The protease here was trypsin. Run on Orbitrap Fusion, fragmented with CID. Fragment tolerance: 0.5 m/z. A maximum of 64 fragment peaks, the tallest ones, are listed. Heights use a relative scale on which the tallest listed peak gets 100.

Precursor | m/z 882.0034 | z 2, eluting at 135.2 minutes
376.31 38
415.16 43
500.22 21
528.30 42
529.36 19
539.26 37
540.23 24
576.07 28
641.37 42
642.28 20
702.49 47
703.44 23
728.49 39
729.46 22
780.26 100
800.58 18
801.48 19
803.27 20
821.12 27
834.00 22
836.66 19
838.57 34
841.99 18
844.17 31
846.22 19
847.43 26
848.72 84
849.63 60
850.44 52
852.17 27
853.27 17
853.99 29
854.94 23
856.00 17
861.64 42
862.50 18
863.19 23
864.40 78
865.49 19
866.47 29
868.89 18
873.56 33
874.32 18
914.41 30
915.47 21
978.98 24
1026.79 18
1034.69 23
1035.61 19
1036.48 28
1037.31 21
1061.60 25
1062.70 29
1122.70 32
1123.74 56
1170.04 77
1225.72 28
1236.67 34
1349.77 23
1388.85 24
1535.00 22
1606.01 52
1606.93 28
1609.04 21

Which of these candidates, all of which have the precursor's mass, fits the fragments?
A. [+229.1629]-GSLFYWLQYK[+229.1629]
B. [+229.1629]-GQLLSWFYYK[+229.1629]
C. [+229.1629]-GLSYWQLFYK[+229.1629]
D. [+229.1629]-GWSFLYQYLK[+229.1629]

Best fit: B

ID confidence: confident, 99%
Peak annotations:
m/z 702.49: y_3
m/z 415.16: b_2
m/z 528.30: b_3
m/z 641.37: b_4
m/z 728.49: b_5
m/z 376.31: y_1
m/z 539.26: y_2
m/z 1122.70: y_6
m/z 914.41: b_6
m/z 1061.60: b_7
m/z 703.44: y_3 isotope
m/z 729.46: b_5 isotope
m/z 915.47: b_6 isotope
m/z 500.22: a_3
m/z 642.28: b_4 isotope
m/z 529.36: b_3 isotope